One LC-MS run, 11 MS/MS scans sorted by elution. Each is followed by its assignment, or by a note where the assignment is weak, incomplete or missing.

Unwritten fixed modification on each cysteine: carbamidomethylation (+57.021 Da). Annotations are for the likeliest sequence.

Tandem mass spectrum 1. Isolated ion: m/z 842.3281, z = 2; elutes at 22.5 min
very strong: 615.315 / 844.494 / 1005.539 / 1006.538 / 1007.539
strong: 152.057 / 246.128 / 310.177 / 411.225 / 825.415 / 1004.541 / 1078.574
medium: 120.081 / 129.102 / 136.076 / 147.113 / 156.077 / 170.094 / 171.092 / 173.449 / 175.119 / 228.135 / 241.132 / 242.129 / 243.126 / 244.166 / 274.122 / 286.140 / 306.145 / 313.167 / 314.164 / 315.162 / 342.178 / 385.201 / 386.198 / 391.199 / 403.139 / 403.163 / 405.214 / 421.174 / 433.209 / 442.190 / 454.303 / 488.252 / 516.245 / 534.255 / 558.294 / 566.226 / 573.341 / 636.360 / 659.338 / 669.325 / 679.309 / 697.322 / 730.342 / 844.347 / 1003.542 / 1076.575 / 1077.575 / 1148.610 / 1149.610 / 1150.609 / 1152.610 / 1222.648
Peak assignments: no ion series assigned
Interpretation: no reliable match

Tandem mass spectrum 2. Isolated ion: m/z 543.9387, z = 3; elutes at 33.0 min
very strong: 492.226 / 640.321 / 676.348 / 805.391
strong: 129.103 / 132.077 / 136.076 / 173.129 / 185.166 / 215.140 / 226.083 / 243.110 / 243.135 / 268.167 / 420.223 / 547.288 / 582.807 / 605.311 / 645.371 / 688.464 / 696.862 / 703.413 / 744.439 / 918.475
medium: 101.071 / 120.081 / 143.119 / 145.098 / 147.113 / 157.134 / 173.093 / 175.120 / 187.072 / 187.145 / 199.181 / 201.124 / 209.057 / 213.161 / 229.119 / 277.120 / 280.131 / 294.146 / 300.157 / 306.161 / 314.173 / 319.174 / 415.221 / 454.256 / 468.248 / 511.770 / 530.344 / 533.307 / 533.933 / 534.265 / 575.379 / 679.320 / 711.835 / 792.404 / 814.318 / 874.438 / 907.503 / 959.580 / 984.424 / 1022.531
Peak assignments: y(1) +R (175.120), b(10) (907.503), b(11) +D (1022.531), a(2) (101.071)
Interpretation: AGAGVNNIPLDACAER at M+2 [less likely, 20%] / FGLEHFHDPKTGSR at M+2 [less likely, 15%]
More than one sequence is compatible with the scan.

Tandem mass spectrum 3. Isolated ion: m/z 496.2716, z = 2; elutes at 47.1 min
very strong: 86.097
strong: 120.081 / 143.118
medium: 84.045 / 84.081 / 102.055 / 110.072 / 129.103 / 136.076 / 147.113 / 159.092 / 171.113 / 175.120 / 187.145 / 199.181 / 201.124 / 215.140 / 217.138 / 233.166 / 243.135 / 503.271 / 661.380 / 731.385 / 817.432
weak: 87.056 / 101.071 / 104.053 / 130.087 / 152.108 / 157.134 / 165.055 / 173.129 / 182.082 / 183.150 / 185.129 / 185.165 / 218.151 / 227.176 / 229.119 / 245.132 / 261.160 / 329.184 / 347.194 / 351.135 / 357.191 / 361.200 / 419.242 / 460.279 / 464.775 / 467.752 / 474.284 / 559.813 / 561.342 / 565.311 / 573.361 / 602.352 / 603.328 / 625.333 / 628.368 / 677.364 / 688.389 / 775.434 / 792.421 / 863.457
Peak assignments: y(1) +R (175.120), y(2) +W (361.200), y(3) +L (474.284), y(4) +E (603.328), y(5) +Q (731.385), b(2) +FI (261.160), b(6) (817.432), y(5)-H2O^2 (357.191), a(2) (233.166), internal EL-CO (215.140), internal EL (243.135), imm E-H2O (84.045), imm L/I (86.097), imm Q (101.071), imm E (102.055), imm F (120.081), imm W (159.092)
Interpretation: FIQELWR [about even, 55%]

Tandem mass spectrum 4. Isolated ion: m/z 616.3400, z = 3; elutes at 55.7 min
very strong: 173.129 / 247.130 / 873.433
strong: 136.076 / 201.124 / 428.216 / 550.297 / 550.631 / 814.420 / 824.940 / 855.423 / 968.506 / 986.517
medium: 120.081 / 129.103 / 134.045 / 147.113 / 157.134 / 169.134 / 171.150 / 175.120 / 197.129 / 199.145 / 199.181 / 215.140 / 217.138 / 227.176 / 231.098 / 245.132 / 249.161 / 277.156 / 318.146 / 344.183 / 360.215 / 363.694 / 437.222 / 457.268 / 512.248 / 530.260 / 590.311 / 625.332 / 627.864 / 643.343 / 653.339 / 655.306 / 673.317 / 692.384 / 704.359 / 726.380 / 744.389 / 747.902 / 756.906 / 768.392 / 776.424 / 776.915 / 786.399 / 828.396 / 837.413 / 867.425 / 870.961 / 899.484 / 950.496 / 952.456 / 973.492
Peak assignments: y(1) +K (147.113), y(6) (776.424), y(13)^2 (747.902), y(15)^2 +PG (824.940), y(15)^3 (550.297), b(2) +VV (199.145), y(1)-H2O (129.103), a(2) (171.150), imm Y (136.076), y(15)^3 M+1 (550.631)
Interpretation: VVPGYIGSNAILDKWSK [about even, 40%]

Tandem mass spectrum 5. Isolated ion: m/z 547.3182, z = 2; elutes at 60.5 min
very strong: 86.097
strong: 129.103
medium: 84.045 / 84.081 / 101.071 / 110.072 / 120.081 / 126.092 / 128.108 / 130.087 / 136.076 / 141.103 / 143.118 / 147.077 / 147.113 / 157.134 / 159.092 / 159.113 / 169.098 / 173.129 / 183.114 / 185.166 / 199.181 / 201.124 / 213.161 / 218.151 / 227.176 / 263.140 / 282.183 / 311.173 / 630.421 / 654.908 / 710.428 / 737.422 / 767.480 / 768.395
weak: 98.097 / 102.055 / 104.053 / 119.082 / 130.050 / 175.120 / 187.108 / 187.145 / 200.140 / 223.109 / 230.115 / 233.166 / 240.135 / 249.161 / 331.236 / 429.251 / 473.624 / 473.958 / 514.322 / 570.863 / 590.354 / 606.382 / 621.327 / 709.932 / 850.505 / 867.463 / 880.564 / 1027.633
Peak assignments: y(2) +PF (263.140), y(5) +TEK (621.327), y(6) +F (768.395), y(7) +V (867.463), b(2) +IL (227.176), a(2) (199.181), imm E-H2O (84.045), imm K-NH3 (84.081), imm L/I (86.097), imm E (102.055), imm F (120.081)
Interpretation: ILVFTEKPF [more likely than not, 65%]

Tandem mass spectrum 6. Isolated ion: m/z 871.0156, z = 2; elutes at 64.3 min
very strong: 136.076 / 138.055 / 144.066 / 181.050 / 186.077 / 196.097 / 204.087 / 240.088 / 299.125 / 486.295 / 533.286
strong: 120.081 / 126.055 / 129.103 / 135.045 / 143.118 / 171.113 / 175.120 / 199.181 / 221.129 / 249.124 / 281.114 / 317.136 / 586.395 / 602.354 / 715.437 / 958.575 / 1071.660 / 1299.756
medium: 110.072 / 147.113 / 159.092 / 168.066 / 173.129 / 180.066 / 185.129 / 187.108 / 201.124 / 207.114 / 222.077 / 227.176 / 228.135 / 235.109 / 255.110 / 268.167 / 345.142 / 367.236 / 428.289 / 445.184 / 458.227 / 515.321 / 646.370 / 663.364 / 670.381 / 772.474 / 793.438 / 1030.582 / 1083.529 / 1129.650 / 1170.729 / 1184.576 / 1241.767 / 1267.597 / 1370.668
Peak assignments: y(1) +K (147.113), y(5) (586.395), y(6) +W (772.474), y(8) +SV (958.575), y(9) +I (1071.660), y(10) +V (1170.729), y(11) +A (1241.767), b(2) +LL (227.176), b(7) (670.381), y(1)-H2O (129.103), a(2) (199.181), imm W (159.092)
Interpretation: LLSDAAVISVWPTIKK [highly likely, 90%]
Calculated mass: 1740.0186 Da
Matched intensity: 15%
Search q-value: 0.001

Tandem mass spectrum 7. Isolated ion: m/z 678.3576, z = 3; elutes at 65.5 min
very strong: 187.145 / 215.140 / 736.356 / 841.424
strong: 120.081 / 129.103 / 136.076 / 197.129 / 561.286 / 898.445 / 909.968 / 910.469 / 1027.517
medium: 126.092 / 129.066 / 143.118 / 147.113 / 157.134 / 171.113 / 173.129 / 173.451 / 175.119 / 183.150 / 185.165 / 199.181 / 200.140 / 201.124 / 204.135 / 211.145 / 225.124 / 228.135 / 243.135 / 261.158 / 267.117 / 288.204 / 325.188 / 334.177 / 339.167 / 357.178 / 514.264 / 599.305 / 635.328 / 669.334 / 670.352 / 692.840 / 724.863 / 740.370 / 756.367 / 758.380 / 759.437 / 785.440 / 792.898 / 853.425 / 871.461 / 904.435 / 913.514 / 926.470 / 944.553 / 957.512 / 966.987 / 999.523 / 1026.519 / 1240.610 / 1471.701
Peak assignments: y(1) +K (147.113), y(2) +G (204.135), y(7) (785.440), y(10) +YYE (1240.610), y(12)^2 +HA (724.863), y(15)^2 +SGI (853.425), y(16)^2 +L (909.968), b(2) +TI (215.140), y(1)-H2O (129.103), y(17)-H2O^2 (957.512), b(2)-H2O (197.129), a(2) (187.145), imm Y (136.076), y(16)^2 M+1 (910.469)
Interpretation: TILSGIHAYYEPE[+14.0157]ELVGK [less likely, 20%] / TILSGIHAYYEPEE[+14.0157]LVGK [less likely, 20%]
The peaks do not settle the modification site.

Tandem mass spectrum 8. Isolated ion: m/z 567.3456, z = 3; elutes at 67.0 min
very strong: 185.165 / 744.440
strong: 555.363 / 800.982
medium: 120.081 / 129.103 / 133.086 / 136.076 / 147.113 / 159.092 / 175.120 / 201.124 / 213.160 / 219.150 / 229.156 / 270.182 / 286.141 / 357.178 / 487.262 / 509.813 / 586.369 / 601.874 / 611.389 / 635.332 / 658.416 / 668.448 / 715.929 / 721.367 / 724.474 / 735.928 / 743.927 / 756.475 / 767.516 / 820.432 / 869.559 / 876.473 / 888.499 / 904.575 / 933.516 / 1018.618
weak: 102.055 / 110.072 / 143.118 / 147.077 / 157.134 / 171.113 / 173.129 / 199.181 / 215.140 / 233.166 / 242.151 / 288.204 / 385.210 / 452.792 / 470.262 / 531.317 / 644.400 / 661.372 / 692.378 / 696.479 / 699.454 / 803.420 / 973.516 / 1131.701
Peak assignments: no ion series assigned
Interpretation: unknown

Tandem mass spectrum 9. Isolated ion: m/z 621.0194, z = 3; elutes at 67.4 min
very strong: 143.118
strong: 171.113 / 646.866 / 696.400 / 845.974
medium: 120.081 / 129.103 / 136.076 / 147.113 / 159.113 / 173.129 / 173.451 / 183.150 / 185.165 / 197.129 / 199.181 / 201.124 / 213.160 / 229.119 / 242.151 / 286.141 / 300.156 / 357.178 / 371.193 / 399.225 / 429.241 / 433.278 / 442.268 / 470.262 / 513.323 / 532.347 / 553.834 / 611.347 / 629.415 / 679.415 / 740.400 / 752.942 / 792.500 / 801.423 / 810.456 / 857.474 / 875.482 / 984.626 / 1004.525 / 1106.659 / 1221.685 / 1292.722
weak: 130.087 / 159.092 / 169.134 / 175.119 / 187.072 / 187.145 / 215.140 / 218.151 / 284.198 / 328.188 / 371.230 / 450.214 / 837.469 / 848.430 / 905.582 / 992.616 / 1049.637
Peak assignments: no ion series assigned
Interpretation: unknown

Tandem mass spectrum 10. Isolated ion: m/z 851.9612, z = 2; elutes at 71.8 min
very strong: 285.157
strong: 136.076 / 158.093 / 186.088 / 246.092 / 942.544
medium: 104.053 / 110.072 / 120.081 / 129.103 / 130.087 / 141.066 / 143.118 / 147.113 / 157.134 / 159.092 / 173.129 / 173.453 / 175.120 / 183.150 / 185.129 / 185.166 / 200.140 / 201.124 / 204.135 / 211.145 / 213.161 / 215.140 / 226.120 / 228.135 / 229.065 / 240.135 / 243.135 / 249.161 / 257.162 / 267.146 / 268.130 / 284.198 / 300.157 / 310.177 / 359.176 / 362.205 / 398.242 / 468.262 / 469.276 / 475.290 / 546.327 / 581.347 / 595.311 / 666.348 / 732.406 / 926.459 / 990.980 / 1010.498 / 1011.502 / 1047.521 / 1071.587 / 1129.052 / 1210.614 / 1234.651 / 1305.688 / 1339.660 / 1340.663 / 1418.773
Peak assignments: y(1) +K (147.113), y(2) +G (204.135), y(4) +GT (362.205), y(5) +I (475.290), y(6) +A (546.327), y(7) +W (732.406), y(9) +PI (942.544), y(10) +E (1071.587), y(11) +Y (1234.651), y(12) +A (1305.688), y(13) +I (1418.773), b(2) +NI (228.135), b(3) +G (285.157), b(4) +I (398.242), b(5) +A (469.276), y(1)-H2O (129.103), y(1)-NH3 (130.087), b(3)-H2O (267.146), b(3)-NH3 (268.130), a(2) (200.140), a(3) (257.162), internal IA-CO (157.134), internal PI-CO (183.150), internal IA (185.129), internal PI (211.145), internal IGI (284.198), internal PIWA (468.262), internal PIWAI (581.347), imm Y (136.076), imm W (159.092)
Interpretation: NIGIAYEPIWAIGTGK [more likely than not, 75%]

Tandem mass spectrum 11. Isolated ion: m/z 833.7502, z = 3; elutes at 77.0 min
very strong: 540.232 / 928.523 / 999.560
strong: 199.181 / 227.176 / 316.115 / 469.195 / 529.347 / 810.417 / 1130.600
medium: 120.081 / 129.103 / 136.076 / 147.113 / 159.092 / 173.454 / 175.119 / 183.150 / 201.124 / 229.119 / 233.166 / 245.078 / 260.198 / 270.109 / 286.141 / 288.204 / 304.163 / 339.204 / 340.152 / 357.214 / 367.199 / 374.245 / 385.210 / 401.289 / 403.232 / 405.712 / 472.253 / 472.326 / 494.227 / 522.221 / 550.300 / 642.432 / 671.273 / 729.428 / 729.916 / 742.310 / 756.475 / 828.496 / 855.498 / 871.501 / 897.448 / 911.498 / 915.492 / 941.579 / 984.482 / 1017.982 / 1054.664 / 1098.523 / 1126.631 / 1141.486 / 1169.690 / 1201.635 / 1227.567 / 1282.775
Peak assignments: y(1) +R (175.119), y(2) +E (304.163), y(3) +V (403.232), y(4) +F (550.300), y(6) +PY (810.417), y(6)^2 (405.712), y(7) +S (897.448), y(8) +S (984.482), y(9) +N (1098.523), y(10) +E (1227.567), b(2) +LI (227.176), b(3) +F (374.245), b(8) (855.498), a(2) (199.181), internal GPD (270.109), imm F (120.081), imm Y (136.076), imm W (159.092)
Interpretation: LIFIGPDVWTEENSSPYFVER at M+1 [almost certain, 99%]
Calculated mass: 2497.2165 Da
Matched intensity: 26%
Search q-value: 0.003

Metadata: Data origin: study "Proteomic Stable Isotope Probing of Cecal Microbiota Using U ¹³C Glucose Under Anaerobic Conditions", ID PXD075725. The sample: organism: mouse cecal microbiota; treatment: 100% U-13C glucose labelling; medium: deoxygenated M9 medium with 0.3 g/L sodium thioglycolate; setting: anaerobic incubation. The digest was prepared with trypsin. Data were collected with HCD fragmentation on Orbitrap Fusion Lumos.